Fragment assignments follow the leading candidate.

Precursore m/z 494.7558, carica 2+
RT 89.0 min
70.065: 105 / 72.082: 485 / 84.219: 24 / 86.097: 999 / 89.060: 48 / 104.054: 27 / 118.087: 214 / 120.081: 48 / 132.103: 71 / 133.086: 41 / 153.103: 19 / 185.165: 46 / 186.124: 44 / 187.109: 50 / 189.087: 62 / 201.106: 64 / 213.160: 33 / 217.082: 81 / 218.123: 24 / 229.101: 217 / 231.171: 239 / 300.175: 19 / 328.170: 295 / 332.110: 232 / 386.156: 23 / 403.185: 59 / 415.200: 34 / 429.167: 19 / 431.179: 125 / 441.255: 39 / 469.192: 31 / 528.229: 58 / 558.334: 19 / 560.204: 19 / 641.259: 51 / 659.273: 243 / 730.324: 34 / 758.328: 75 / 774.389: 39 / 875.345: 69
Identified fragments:
70.07	P immonium
72.08	V immonium
86.10	L/I immonium
104.05	M immonium
118.09	y1
189.09	a2
201.11	internal PM-CO
213.16	y2-H2O
217.08	b2
229.10	internal PM
231.17	y2
328.17	internal VPM
332.11	b3
403.19	a4
431.18	b4
441.26	internal PMVL
528.23	b5
558.33	y5
641.26	b6-H2O
659.27	b6
Proposed peptides:
- SEDVPMVLV, probability 0.99
PTMs: none
Chemical formula: C43H73N9O15S
Monoisotopic mass: 987.4947 Da
Precursor error: +2.4 ppm
Bonds covered: 7 of 8
Order not fixed by the main ion series: S1-E2

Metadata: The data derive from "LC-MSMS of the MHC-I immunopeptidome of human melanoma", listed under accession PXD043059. Source organism: Homo sapiens. The sample: extract: MHC class I immunoprecipitated peptides. Measurement was carried out with no protease digestion. Spectra were acquired on orbitrap.